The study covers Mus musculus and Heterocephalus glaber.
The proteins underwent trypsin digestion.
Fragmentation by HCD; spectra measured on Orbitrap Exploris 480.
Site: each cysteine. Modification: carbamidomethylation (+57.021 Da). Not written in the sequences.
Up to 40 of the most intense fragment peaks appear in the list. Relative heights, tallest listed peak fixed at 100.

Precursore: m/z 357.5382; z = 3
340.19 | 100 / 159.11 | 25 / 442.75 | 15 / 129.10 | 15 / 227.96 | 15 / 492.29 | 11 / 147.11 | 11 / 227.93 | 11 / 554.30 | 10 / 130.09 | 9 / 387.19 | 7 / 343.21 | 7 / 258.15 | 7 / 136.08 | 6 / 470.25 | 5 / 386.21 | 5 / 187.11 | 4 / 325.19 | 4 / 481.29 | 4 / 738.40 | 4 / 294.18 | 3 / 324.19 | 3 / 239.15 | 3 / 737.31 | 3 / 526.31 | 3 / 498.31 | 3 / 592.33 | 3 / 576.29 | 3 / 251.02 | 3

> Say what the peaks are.
- 147.11: y1 +K
- 442.75: y7(2+)
- 492.29: y8(2+) +V
- 187.11: b2 +SV
- 343.21: b3 +R
- 554.30: b5 +PN
- 129.10: y1-H2O
- 130.09: y1-NH3
- 258.15: y2-H2O
- 386.21: y3-H2O
- 387.19: y3-NH3
- 325.19: b6-H2O(2+)
- 159.11: a2
- 481.29: internal-RPNL

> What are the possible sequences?
SVRPNLQEK - secure, 99%

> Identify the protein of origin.
Sorbin and SH3 domain-containing protein 2 isoform X1 (Sorbs2, A0AAX6TIJ3, Heterocephalus glaber), residues 72 to 80.

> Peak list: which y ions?
y1, y7 and y8.

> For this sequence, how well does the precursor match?
Theoretical m/z 357.5366; mass error +4.4 ppm.